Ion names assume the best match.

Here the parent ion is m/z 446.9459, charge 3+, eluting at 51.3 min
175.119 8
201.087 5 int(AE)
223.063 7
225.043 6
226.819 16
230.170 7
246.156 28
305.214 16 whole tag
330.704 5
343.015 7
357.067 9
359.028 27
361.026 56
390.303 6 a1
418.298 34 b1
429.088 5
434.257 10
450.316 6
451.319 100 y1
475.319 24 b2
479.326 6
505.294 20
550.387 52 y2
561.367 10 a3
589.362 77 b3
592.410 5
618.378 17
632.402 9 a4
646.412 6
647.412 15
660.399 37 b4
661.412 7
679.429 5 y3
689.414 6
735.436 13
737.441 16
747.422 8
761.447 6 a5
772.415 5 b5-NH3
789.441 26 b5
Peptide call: (+304.21)-LGNAEVK(+304.21), very high
Mods: a TMTpro tag on the N-terminus and a TMTpro tag on K7; Elemental formula: C47[13C]14H105N11[15N]4O17; Calculated monoisotopic mass: 1337.8164 Da; Source protein: DNA gyrase subunit B (gyrB, Q6MRR8); Position in protein: 344-350; Organism: Bdellovibrio bacteriovorus; Residues whose order the peaks leave open: none

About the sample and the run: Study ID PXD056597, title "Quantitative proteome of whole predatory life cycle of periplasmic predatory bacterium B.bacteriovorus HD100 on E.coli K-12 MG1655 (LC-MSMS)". The sample is from Bdellovibrio bacteriovorus HD100. Cell pellets boiled in SDS/DTT, SP3 cleanup, trypsin digestion, TMTpro 18-plex labelling with pooled reference, high-pH reversed-phase prefractionation into 9 pools, nano-LC C18 DDA on Orbitrap with HCD. Experimental condition: strain: HD100 and K-12 MG1655; material: cell pellet; genotype: wild type; medium: Ca/HEPES buffer. Enzymatic digestion was performed using trypsin. Instrument | Orbitrap Fusion Lumos.